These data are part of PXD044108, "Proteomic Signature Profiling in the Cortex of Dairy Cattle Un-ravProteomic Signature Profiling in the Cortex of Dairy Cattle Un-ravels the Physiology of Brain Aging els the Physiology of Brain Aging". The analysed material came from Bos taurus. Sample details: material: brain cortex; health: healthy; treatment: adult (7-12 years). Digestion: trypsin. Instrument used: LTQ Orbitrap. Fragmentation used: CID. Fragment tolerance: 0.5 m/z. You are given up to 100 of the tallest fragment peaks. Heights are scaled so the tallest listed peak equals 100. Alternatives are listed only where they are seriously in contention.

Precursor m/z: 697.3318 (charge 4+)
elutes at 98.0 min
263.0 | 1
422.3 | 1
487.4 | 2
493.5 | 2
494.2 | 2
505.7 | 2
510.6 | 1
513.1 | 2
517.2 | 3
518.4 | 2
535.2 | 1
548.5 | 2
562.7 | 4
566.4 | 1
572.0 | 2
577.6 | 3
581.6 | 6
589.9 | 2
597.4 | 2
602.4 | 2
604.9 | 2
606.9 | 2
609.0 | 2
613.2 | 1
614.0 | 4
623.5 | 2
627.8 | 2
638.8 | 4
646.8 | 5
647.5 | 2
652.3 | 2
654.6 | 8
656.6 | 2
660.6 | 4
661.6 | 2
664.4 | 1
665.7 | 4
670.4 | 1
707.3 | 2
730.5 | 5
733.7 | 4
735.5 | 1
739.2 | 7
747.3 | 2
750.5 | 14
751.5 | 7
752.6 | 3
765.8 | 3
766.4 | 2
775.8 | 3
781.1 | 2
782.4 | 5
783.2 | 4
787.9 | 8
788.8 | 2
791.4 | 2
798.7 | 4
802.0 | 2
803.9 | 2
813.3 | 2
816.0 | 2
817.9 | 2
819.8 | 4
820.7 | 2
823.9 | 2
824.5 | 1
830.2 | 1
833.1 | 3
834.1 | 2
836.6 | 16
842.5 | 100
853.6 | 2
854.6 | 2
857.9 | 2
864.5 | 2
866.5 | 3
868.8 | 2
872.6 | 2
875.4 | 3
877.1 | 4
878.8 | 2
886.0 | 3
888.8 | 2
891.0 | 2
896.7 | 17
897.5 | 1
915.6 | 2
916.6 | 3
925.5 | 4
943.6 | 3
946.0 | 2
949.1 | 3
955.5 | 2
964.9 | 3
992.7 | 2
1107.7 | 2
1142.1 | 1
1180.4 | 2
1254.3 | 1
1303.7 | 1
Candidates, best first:
1. VYYFNHITNASQWERPSGNSSGSGK (98%)
Monoisotopic mass: 2785.2845 Da; Precursor mass error: +4.9 ppm; Share of listed intensity explained: 35%; Bonds covered: 6 of 24; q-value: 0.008; Species: Bos taurus; Precursor neutral mass: 2785.298 Da; Residues whose order the peaks leave open: F4-I7, T8-N9, S11-K25
Interpreted peaks: 782.4 y15++, 787.9 y22+++, 817.9 y16++, 842.5 y23+++, 896.7 y24+++, 925.5 y18++